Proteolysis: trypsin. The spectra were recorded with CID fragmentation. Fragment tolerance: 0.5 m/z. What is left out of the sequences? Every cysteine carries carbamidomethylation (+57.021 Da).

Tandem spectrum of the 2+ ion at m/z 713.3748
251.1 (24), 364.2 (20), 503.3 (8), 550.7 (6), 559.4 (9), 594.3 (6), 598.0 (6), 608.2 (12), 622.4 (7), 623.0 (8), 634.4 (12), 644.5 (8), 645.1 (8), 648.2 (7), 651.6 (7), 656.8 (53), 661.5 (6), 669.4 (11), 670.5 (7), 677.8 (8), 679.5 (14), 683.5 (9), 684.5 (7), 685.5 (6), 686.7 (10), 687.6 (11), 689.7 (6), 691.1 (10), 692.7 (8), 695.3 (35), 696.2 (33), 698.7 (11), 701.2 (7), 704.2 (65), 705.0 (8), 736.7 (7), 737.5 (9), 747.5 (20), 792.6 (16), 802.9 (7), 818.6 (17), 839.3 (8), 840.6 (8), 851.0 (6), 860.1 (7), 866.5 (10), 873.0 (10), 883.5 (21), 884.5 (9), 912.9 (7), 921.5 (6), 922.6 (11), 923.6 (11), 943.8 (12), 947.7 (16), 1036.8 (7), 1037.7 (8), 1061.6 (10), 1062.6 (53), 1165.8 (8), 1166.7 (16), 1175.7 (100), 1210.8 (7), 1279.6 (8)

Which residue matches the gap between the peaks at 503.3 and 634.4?
Difference 131.1, in line with methionine (M) (residue mass 131.0).

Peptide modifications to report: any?
No modifications to list.

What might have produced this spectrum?
LHIDEALMNELK
Certainty: 99%

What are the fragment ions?
251.1 = b2 | 364.2 = b3 | 503.3 = y4 | 608.2 = b5 | 634.4 = y5 | 651.6 = a6 | 656.8 = y11^2+ | 661.5 = b6-H2O | 679.5 = b6 | 704.2 = precursor-H2O^2+ | 747.5 = y6 | 792.6 = b7 | 818.6 = y7 | 923.6 = b8 | 947.7 = y8 | 1037.7 = b9 | 1062.6 = y9 | 1166.7 = b10 | 1175.7 = y10 | 1279.6 = b11

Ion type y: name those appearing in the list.
y4, y5, y6, y7, y8, y9, y10 and y11.